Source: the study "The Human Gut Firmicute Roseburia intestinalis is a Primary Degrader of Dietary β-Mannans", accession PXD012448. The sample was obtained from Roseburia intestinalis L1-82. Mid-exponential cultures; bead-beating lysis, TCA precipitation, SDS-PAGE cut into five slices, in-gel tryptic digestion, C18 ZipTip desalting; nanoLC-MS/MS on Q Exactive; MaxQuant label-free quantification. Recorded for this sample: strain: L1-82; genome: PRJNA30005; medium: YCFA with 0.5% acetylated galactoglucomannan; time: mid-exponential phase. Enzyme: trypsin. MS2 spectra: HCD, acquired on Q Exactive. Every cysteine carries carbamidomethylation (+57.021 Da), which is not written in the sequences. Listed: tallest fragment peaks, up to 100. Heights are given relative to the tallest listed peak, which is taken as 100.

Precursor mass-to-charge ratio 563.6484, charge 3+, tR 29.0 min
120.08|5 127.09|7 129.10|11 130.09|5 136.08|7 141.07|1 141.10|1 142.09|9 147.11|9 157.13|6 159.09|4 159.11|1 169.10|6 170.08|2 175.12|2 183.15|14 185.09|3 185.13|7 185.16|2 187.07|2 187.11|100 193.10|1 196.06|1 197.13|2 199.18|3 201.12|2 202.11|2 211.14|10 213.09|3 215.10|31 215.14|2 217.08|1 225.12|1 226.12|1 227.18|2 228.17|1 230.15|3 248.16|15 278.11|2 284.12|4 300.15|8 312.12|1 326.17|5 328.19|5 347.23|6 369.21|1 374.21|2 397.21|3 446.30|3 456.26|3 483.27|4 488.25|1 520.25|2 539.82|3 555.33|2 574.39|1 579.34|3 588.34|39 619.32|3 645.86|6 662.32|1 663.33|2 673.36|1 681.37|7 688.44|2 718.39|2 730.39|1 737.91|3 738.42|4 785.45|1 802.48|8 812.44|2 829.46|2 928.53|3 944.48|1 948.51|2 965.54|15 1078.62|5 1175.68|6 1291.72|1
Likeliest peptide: DVLADPLYNNKVVTK
How sure: 99%
Molecular formula: C76H125N19O24
Share of listed intensity explained: 83%
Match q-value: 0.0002
Source protein: Small ribosomal subunit protein uS7 (rpsG, C7GG89)
Position in protein: 18-32
Organism: Roseburia intestinalis
Observed mass: 1687.923 Da
Residues the ladder does not order: D1-V2
Peak assignments: [(129.10, "y1-H2O"), (130.09, "y1-NH3"), (136.08, "Imm-Y"), (147.11, "y1"), (157.13, "internal LA-CO"), (183.15, "internal PL-CO"), (185.09, "internal DP-CO"), (185.13, "internal LA"), (187.07, "internal AD"), (187.11, "a2"), (201.12, "internal VT"), (211.14, "internal PL"), (213.09, "internal DP"), (215.10, "b2"), (215.14, "y4-NH3^2+"), (228.17, "internal KV"), (230.15, "y2-H2O"), (248.16, "y2"), (278.11, "internal YN"), (284.12, "internal ADP"), (300.15, "internal LAD"), (326.17, "internal DPL"), (328.19, "b3"), (347.23, "y3"), (374.21, "internal PLY"), (397.21, "internal LADP"), (446.30, "y4"), (456.26, "internal NNKV"), (483.27, "y8^2+"), (488.25, "internal PLYN"), (520.25, "internal YNNK"), (539.82, "y9^2+"), (574.39, "y5"), (579.34, "y10-H2O^2+"), (588.34, "y10^2+"), (645.86, "y11^2+"), (681.37, "y12^2+"), (688.44, "y6"), (730.39, "internal PLYNNK"), (737.91, "y13^2+"), (738.42, "y13^2+ M+1"), (785.45, "y7-NH3"), (802.48, "y7"), (948.51, "y8-NH3"), (965.54, "y8"), (1078.62, "y9"), (1175.68, "y10")]